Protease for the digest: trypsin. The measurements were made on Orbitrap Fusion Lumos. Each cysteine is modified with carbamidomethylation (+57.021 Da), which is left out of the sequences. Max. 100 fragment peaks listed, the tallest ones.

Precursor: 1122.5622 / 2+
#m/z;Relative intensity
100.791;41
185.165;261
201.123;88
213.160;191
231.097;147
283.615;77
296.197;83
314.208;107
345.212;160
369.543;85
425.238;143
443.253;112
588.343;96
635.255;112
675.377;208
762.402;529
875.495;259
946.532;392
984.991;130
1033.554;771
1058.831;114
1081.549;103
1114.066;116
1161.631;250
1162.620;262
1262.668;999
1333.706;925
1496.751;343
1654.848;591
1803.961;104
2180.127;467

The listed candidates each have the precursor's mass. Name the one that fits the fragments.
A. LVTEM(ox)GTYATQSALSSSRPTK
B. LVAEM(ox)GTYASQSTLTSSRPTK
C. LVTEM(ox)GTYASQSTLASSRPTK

Answer: A (LVTEM(ox)GTYATQSALSSSRPTK). Looking at matched b and y ions, we get 15 for A, 4 for B and 10 for C.

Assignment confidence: firm
Peak annotations: a2+ at 185.17; internal VT at 201.12; b2+ at 213.16; internal TE at 231.10; b3-H2O+ at 296.20; b3+ at 314.21; y3+ at 345.21; b4-H2O+ at 425.24; b4+ at 443.25; y5+ at 588.34; y6+ at 675.38; y7+ at 762.40; y8+ at 875.50; y9+ at 946.53; y10+ at 1033.55; prec-NH3++ at 1114.07; y11+ at 1161.63; y12+ at 1262.67; y13+ at 1333.71; y14+ at 1496.75; y16+ at 1654.85